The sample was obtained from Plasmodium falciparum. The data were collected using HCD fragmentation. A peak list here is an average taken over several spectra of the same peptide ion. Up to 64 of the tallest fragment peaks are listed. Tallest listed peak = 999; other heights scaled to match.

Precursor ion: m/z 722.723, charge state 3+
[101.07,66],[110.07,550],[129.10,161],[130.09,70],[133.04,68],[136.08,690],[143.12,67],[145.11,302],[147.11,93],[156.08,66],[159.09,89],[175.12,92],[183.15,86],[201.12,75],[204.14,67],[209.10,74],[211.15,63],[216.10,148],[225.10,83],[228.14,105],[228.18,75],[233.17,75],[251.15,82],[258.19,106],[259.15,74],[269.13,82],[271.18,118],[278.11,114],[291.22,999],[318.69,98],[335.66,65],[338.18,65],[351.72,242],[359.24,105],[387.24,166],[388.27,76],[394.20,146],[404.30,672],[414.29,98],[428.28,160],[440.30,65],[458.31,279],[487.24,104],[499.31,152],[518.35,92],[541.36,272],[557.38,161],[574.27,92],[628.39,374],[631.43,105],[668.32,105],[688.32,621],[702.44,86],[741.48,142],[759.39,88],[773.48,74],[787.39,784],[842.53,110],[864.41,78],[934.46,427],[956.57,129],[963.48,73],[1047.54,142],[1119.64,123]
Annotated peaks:
291.22,y1 +K[iTRAQ4plex]
404.30,y2 +L
541.36,y3 +H
271.18,y3 2+
628.39,y4 +S
741.48,y5 +L
842.53,y6 +T
956.57,y7 +N
1119.64,y8 +Y
259.15,b1 +[iTRAQ4plex]-N
487.24,b3 +NN
574.27,b4 +S
688.32,b5 +N
787.39,b6 +V
934.46,b7 +F
1047.54,b8 +I
759.39,a6
201.12,int(LS)
216.10,int(NT)
225.10,int(SH)
251.15,int(HL)
278.11,int(YN)
338.18,int(LSH)
110.07,imm. H
136.08,imm. Y
145.11,whole tag
Rank 1: [iTRAQ4plex]-NNNSNVFIYNTLSHLK[iTRAQ4plex] (prob. 99%)
Chemical formula: C91[13C]6H152N26[15N]2O28
Calculated mass: 2165.1473 Da
Bonds covered: 14 of 15